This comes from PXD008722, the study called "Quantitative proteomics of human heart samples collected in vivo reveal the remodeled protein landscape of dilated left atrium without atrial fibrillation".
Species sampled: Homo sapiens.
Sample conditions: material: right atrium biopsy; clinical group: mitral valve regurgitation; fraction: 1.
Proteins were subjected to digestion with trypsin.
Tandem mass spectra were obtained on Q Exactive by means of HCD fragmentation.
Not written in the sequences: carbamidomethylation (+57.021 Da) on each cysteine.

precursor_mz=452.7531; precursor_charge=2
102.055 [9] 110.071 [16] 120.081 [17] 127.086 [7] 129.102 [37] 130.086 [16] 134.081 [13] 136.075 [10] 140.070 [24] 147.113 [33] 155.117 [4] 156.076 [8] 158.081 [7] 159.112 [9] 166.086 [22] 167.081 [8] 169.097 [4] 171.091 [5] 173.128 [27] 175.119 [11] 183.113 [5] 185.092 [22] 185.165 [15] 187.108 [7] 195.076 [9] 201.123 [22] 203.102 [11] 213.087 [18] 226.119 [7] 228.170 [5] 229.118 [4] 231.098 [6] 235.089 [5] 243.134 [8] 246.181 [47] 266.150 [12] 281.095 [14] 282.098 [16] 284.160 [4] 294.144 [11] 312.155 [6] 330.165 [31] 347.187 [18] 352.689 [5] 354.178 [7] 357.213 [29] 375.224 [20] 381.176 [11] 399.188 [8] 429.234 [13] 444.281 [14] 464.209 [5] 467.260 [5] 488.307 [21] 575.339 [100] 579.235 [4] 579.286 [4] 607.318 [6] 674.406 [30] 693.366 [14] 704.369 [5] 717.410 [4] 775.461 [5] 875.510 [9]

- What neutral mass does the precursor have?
  A neutral mass of 903.492 Da follows from (m/z − 1.00728) × 2.

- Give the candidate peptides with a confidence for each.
  ETVSIEVK - confident, 99%

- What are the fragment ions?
  y5 = 575.34 | y2 = 246.18 | y1-H2O = 129.10 | y1 = 147.11 | b3 = 330.17 | y6 = 674.41 | y3-H2O = 357.21 | internal TV-CO = 173.13 | internal TV = 201.12 | y4 = 488.31 | y3 = 375.22 | b2-H2O = 213.09 | y1-NH3 = 130.09 | internal VSIE = 429.23 | a2 = 203.10 | a1 = 102.06 | internal VS-CO = 159.11 | b4-H2O = 399.19 | internal IE = 243.13 | internal VS = 187.11 | b2 = 231.10 | b3-H2O = 312.16 | internal TV-H2O = 183.11 | y7 = 775.46 | y2-H2O = 228.17 | internal EV = 229.12 | internal VS-H2O = 169.10

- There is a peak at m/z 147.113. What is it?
  Identity of m/z 147.113: y1 - the last residue (K), charge 1+.